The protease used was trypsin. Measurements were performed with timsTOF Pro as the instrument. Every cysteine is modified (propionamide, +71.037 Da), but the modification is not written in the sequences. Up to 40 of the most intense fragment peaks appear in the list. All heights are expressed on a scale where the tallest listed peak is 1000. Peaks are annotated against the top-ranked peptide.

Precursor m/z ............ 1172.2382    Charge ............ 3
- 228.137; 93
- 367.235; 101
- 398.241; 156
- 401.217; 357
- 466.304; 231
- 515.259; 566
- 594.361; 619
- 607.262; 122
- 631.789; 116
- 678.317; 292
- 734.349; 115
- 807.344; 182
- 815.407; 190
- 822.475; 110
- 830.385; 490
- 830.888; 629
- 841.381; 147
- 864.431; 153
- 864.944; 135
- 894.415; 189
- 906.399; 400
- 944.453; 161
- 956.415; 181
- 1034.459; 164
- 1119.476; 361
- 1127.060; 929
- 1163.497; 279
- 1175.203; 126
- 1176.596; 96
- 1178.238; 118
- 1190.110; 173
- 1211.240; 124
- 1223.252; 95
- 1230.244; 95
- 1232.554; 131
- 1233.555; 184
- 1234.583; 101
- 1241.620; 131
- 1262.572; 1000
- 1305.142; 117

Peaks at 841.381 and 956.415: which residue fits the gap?
The gap is 115.034, which matches aspartate (D), residue mass 115.027.

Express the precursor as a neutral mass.
It is 3513.693 Da, since (m/z − 1.00728) × 3 gives that value.

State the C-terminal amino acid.
The residue is arginine (R).

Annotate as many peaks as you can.
401.22: y3, 515.26: y4, 678.32: y5, 841.38: y6, 956.42: y7, 1119.48: y8, 1232.55: y9, 830.39: y14++, 894.42: y15++, 1127.06: y20++, 1176.60: y21++, 1305.14: y23++, 607.26: b5, 807.34: b7, 906.40: b8, 1034.46: b9, 1163.50: b10, 1262.57: b11, 1234.58: a11, 367.24: int PVGL, 398.24: int GLVQ, 466.30: int PVGLV, 594.36: int PVGLVQ, 830.89: y14++ 13C, 1233.56: y9 13C

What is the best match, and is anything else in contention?
ECVGFEAVQEVPVGLVQPASATLYDYYNPER - very high, 98%